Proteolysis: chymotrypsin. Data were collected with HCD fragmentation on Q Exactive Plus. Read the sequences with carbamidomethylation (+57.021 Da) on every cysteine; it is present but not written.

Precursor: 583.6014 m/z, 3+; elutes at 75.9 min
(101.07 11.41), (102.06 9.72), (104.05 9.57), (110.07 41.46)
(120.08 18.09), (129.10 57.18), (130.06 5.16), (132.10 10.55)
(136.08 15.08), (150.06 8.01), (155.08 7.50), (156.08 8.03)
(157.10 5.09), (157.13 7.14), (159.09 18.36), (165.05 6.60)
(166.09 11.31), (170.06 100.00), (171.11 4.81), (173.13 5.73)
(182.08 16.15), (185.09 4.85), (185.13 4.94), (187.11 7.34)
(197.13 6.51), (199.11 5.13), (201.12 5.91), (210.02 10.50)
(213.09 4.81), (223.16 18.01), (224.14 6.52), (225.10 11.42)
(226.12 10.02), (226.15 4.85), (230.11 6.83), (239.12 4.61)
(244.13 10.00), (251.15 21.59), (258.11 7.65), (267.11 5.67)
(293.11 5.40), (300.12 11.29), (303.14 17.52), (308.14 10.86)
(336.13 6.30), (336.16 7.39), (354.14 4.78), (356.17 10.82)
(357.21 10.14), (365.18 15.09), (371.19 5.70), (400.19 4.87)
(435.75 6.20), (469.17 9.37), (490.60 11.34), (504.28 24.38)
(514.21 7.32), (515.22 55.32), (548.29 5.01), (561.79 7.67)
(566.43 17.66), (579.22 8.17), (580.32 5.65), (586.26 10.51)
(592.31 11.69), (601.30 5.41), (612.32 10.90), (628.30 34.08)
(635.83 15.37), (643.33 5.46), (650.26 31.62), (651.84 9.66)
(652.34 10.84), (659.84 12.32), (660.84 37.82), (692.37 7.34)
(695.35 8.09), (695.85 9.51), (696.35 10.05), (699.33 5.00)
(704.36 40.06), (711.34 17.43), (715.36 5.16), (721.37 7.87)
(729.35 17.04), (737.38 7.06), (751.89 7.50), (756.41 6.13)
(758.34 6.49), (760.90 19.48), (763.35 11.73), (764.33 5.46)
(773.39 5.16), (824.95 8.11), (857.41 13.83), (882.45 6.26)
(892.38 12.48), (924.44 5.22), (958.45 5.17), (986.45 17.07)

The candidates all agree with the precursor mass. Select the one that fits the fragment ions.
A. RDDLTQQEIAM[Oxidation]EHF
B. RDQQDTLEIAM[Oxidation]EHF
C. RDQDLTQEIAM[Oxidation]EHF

C

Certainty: 0.99
Fragment assignments:
ion	m/z
Q immonium	101.07
E immonium	102.06
M immonium	104.05
H immonium	110.07
F immonium	120.08
y1	166.09
y2	303.14
b6-H2O++	356.17
b6++	365.18
int(QEI)	371.19
b3	400.19
b4	515.22
y4	579.22
y5-CH4SO	586.26
b5	628.30
y5	650.26
b6-H2O	711.34
b6	729.35
y6	763.35
b7	857.41
y7	892.38
b8	986.45